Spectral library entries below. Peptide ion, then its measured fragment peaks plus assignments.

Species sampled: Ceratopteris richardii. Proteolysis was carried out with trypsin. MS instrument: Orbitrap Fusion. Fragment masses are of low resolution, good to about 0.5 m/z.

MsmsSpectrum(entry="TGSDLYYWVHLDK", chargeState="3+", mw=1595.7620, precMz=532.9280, ions={468.51: 179, 469.26: 123, 474.46: 318, 480.88: (157, "y7++"), 503.65: 154, 504.46: 182, 512.39: (319, "y4"), 515.25: 321, 518.17: 999, 520.73: 285, 521.35: 464, 522.37: 243, 523.51: 597, 524.35: 413, 526.85: 311, 562.36: (271, "y8++"), 588.24: 250, 589.36: 177, 594.40: (187, "y5-NH3"), 611.38: (280, "y5"), 618.62: 301, 619.28: (184, "y9++ or b6-H2O"), 638.51: 182, 659.41: 226, 660.60: 408, 661.35: 230, 668.06: 461, 676.57: (228, "y10++"), 686.03: 139, 698.07: 181, 702.64: 202, 710.90: 133, 711.89: 188, 716.72: 122, 720.04: (779, "y11++"), 720.83: 163, 748.60: (360, "y12++"), 767.28: 132, 768.41: 224, 837.43: 135})
Match probability: 0.99

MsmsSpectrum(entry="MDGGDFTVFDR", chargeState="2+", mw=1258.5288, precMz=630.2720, ions={247.10: (150, "b2"), 437.22: (613, "y3"), 446.34: 130, 458.14: (115, "b5-H2O"), 476.12: (213, "b5"), 486.19: 102, 517.25: 108, 536.30: (349, "y4"), 537.22: (92, "y4 13C"), 559.21: 97, 605.20: (145, "b6-H2O"), 607.14: 125, 610.19: 175, 611.27: 101, 612.39: 308, 618.27: 179, 619.03: 121, 620.52: 138, 621.41: (999, "precursor-H2O++"), 623.11: (99, "b6"), 637.34: (337, "y5"), 638.33: (105, "y5 13C"), 679.32: 98, 706.26: (95, "b7-H2O"), 724.27: (140, "b7"), 764.34: 104, 772.42: 190, 773.41: 202, 774.48: 97, 784.39: (471, "y6"), 785.33: (197, "y6 13C"), 805.31: (147, "b8-H2O"), 823.32: (178, "b8"), 832.09: 505, 899.37: (181, "y7"), 956.38: (108, "y8"), 1013.45: (728, "y9"), 1014.41: (320, "y9 13C"), 1128.49: (298, "y10"), 1129.50: (161, "y10 13C")})
Match probability: 0.99